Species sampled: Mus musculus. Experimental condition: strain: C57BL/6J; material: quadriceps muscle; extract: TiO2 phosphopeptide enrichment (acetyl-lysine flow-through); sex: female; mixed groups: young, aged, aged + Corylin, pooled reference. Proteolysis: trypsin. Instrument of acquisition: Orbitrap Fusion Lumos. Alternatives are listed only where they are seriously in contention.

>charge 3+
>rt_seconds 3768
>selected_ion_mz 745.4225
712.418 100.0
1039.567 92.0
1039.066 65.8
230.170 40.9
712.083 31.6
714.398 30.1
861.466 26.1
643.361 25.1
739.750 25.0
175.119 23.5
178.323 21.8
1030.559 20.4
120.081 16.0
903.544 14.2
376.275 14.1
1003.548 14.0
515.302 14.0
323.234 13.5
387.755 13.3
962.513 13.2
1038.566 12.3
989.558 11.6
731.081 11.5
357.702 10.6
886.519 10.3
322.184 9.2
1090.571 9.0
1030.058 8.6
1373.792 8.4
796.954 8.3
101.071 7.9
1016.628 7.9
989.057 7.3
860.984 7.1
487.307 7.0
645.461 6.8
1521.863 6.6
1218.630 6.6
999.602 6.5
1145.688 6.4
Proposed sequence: [TMT6plex]-GK[Succinyl]QAFTQQIEELK[TMT6plex]R (highly likely)
Elemental formula: C93[13C]8H166N24[15N]2O30 | Calculated mass: 2233.2472 Da | Error: -0.7 ppm | Share of listed intensity explained: 44% | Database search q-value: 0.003
Matched peaks:
mz,ion
175.119,y1
645.461,y3
323.234,y3²⁺
387.755,y4²⁺
903.544,y5
1016.628,y6
1373.792,y9
515.302,b2
643.361,b3
322.184,b3²⁺
714.398,b4
357.702,b4²⁺
861.466,b5
962.513,b6
1090.571,b7
1218.630,b8
886.519,y5-NH3
999.602,y6-NH3
487.307,a2
739.750,precursor-NH3³⁺
101.071,Q immonium
120.081,F immonium
230.170,intact tag